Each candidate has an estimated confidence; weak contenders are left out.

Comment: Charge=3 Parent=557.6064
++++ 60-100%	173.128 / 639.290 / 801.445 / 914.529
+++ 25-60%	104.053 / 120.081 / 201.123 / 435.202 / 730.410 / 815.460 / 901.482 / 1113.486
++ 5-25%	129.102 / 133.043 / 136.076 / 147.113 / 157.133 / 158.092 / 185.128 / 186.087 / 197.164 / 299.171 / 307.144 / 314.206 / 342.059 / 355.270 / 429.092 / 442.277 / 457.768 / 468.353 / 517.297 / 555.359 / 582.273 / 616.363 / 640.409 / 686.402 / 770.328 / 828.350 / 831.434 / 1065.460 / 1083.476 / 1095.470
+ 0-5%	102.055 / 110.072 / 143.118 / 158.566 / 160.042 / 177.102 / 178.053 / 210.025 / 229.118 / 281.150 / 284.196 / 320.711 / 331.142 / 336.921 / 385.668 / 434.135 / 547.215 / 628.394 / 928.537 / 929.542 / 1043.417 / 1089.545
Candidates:
- KIILC(cam)TGDMGFGAC(cam)K, 99%
Mods: carbamidomethylation on C5 and carbamidomethylation on C14
Molecular formula: C71H119N19O21S3
Calculated mass: 1669.7990 Da
Mass error: -1.0 ppm
Explained intensity: 34%
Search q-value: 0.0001
Protein: Serine--tRNA ligase (serS, P0A8L3)
Protein's organism: Escherichia coli
Precursor neutral mass: 1669.797 Da
Labelled peaks: 147.113 = y1 | 307.144 = y2 | 435.202 = y4 | 582.273 = y5 | 639.290 = y6 | 770.328 = y7 | 385.668 = y7++ | 1043.417 = y10 | 355.270 = b3 | 468.353 = b4 | 628.394 = b5 | 901.482 = b8 | 1089.545 = b10 | 129.102 = y1-H2O | 434.135 = int(C(cam)TGD) | 104.053 = imm(M) | 120.081 = imm(F) | 133.043 = imm(C(cam))

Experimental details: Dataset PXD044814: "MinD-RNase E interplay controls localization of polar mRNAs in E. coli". Origin (species): Escherichia coli. The study asks which proteins localize E. coli mRNAs to the cell poles. Polar transcripts tagged with MS2 binding sites, or an untagged binding-site control, were expressed in a minicell-producing strain. Proteins bound to MS2-GFP were pulled down from purified minicells with anti-GFP and identified by LC-MS/MS. Sample conditions: strain: chi1488 (minicell-producing); material: minicells (cell poles); extract: anti-GFP pull-down of MS2-GFP-bound RNA, on-bead tryptic digest. The digest was prepared with trypsin. Mass spectrometer: Q Exactive Plus. Fragment m/z values are singly charged equivalents where a charge could be assigned, and as recorded otherwise.